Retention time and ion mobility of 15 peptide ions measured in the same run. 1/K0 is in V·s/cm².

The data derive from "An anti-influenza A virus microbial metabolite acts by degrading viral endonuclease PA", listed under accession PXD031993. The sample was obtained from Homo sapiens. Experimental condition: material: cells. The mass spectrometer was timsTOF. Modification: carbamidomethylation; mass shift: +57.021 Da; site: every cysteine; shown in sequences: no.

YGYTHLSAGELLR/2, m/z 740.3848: 42.1 min, 1/K0 1.043
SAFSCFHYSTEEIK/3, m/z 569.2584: 39.4 min, 1/K0 0.901
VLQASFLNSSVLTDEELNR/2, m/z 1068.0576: 69.5 min, 1/K0 1.287
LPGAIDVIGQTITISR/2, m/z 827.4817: 73.1 min, 1/K0 1.094
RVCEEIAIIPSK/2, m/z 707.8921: 34.8 min, 1/K0 0.995
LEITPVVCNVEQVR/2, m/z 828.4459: 54.3 min, 1/K0 1.078
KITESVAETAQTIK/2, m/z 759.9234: 23.3 min, 1/K0 1.057
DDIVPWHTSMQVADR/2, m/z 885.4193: 49.3 min, 1/K0 1.102
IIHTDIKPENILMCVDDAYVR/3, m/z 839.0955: 65.2 min, 1/K0 0.991
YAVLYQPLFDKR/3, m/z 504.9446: 52.4 min, 1/K0 0.830
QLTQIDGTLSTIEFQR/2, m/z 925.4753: 61.9 min, 1/K0 1.139
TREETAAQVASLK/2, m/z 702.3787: 15.9 min, 1/K0 1.027
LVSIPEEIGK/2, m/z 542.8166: 42.9 min, 1/K0 0.867
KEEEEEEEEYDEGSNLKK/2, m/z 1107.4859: 10.2 min, 1/K0 1.177
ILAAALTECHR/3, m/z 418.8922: 26.3 min, 1/K0 0.779